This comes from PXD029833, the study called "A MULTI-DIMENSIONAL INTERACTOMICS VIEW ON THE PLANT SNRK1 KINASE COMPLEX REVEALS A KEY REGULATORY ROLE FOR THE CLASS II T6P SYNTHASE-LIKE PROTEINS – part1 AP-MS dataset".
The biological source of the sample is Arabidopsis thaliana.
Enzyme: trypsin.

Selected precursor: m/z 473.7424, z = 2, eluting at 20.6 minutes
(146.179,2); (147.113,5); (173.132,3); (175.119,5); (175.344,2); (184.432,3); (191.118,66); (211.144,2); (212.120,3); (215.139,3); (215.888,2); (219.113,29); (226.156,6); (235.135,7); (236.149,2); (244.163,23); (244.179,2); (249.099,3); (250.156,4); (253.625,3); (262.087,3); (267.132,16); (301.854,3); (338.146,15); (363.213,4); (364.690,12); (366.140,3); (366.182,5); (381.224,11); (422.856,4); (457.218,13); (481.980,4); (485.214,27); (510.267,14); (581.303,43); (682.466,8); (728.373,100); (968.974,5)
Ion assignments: y1+ at 147.113 | a2+ at 191.118 | b2+ at 219.113 | y2-H2O+ at 226.156 | y2+ at 244.163 | int. AEH at 338.146 | y3-H2O+ at 363.213 | y6++ at 364.690 | b3+ at 366.182 | y3+ at 381.224 | int. FAEH at 485.214 | y4+ at 510.267 | y5+ at 581.303 | y6+ at 728.373
ID: AFFAEHPK, confident
Cleavages seen: 6 of 7 | Measured neutral mass: 945.470 Da | Termini: one end was not made by the enzyme | Order not fixed by the main ion series: A1-F2